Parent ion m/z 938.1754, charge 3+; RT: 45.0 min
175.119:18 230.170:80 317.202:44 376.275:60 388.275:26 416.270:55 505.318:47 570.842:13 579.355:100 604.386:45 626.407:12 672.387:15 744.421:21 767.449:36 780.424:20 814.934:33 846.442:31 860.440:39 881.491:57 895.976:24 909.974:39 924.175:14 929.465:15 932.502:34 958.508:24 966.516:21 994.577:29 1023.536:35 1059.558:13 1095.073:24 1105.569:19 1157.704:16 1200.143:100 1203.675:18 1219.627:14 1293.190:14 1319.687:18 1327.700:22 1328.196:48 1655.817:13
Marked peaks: 376.275 y1 +K[+229.1629], 505.318 y2 +E, 604.386 y3 +V, 767.449 y4 +Y, 881.491 y5 +N, 994.577 y6 +I, 1655.817 y12, 1157.704 b6, 579.355 b6²⁺, 672.387 b8²⁺ +GE, 780.424 b10²⁺ +SE, 860.440 b11²⁺ +C[+57.0215], 909.974 b12²⁺ +V, 966.516 b13²⁺ +I, 1023.536 b14²⁺ +N, 570.842 b6-NH3²⁺, 932.502 parent-NH3³⁺, 230.170 intact tag
Proposed peptide: [+229.1629]-K[+229.1629]LRGEDGESEC[+57.0215]VINYVEK[+229.1629] (99%)
Molecular formula: C113[13C]12H205N28[15N]3O39S
Error: -0.1 ppm
Explained intensity: 54%
Bond coverage: 10 of 17
Protein: Cytosolic 10-formyltetrahydrofolate dehydrogenase (Aldh1l1, Q8R0Y6)
Location: 394-411
Measured neutral mass: 2811.504 Da

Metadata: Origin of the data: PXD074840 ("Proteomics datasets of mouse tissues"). Taxon: Mus musculus. Tissue-resolved proteome and N-glycoproteome atlas of adult male and female C57BL/6N mice across many tissues. Each tissue was analysed as a TMT 11-plex set of five males and five females plus a pooled reference. The sample: strain: C57BL/6N; sex: male and female mixed in TMT set. Proteolysis: trypsin. Tandem mass spectra were obtained on Orbitrap Exploris 240 by means of HCD fragmentation.